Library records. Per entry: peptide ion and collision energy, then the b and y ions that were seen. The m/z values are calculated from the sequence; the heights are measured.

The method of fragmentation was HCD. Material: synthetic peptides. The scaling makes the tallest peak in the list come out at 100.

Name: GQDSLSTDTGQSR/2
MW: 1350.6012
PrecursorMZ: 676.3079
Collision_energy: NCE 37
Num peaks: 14
175.119 13 y1
186.087 31 b2
262.151 7 y2
301.114 10 b3
388.146 5 b4
390.210 2 y3
447.231 12 y4
548.279 69 y5
663.306 29 y6
764.353 40 y7
851.385 100 y8
964.469 23 y9
1051.501 24 y10
1166.528 30 y11

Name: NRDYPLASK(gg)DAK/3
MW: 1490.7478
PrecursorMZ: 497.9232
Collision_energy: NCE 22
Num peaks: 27
147.113 4 y1
218.150 23 y2
275.124 4 b4(2+)
323.651 94 b5(2+)
331.677 11 y5(2+)
333.177 6 y3
367.196 21 y6(2+)
380.193 23 b6(2+)
386.178 4 b3
415.711 27 b7(2+)
459.227 4 b8(2+)
472.264 12 y8(2+)
549.242 88 b4
553.796 3 y9(2+)
575.315 12 y4
580.296 2 b9(2+)
637.810 34 b10(2+)
646.294 2 b5
662.347 65 y5
673.328 4 b11(2+)
689.360 10 y11(2+)
733.384 100 y6
759.378 34 b6
830.416 13 b7
846.468 14 y7
917.448 2 b8
943.521 1 y8

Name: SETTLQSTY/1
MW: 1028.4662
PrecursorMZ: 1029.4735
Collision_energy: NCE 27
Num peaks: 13
182.081 10 y1
217.082 25 b2
283.129 23 y2
318.130 30 b3
370.161 10 y3
419.177 57 b4
498.219 87 y4
532.261 100 b5
611.304 28 y5
660.320 65 b6
747.352 48 b7
813.399 13 y7
848.400 15 b8

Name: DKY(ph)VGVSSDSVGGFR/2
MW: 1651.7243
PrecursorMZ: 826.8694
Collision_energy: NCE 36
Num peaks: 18
175.119 17 y1
244.129 25 b2
379.209 2 y3
436.230 12 y4
487.159 64 b3
535.299 3 y5
586.227 13 b4
622.331 47 y6
643.249 6 b5
737.358 6 y7
742.317 7 b6
769.356 8 y14(2+)
824.390 14 y8
911.422 61 y9
1010.490 19 y10
1067.512 100 y11
1166.580 58 y12
1409.610 16 y13

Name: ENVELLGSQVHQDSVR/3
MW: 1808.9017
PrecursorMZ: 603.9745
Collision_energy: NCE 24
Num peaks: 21
175.119 5 y1
244.093 16 b2
343.161 7 b3
361.219 2 y3
371.186 2 y6(2+)
420.720 2 y7(2+)
472.204 5 b4
476.246 5 y4
528.265 9 y9(2+)
556.776 100 y10(2+)
585.288 6 b5
603.809 27 b11(2+)
604.305 92 y5
613.318 87 y11(2+)
669.860 61 y12(2+)
734.381 55 y13(2+)
741.364 7 y6
783.915 28 y14(2+)
818.402 1 b15(2+)
840.432 4 y7
1112.544 1 y10

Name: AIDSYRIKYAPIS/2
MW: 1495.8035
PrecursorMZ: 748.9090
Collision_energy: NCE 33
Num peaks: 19
106.050 10 y1
185.128 28 b2
219.134 14 y2
300.155 36 b3
316.187 92 y3
387.224 17 y4
555.801 6 b9(2+)
591.319 17 b10(2+)
599.335 11 y10(2+)
639.846 23 b11(2+)
656.848 6 y11(2+)
678.382 4 y6
696.388 11 b12(2+)
706.352 15 b6
819.436 13 b7
947.531 33 b8
1110.594 36 b9
1181.631 100 b10
1312.690 22 y11

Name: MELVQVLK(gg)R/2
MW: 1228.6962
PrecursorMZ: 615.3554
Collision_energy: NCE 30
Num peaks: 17
175.119 14 y1
261.090 79 b2
374.174 55 b3
379.238 4 y5(2+)
417.257 14 y2
428.772 3 y6(2+)
473.243 10 b4
485.314 6 y7(2+)
530.341 30 y3
549.835 2 y8(2+)
601.301 4 b5
629.409 39 y4
700.370 3 b6
757.468 100 y5
856.536 59 y6
969.620 35 y7
1098.663 5 y8

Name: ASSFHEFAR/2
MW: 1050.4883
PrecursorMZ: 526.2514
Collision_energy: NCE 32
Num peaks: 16
159.076 15 b2
175.119 18 y1
246.108 7 b3
246.156 8 y2
330.167 100 y5(2+)
393.224 36 y3
403.701 35 y6(2+)
447.217 46 y7(2+)
490.733 62 y8(2+)
522.267 86 y4
530.236 8 b5
659.326 90 y5
806.394 26 y6
877.384 2 b8
893.426 28 y7
980.458 6 y8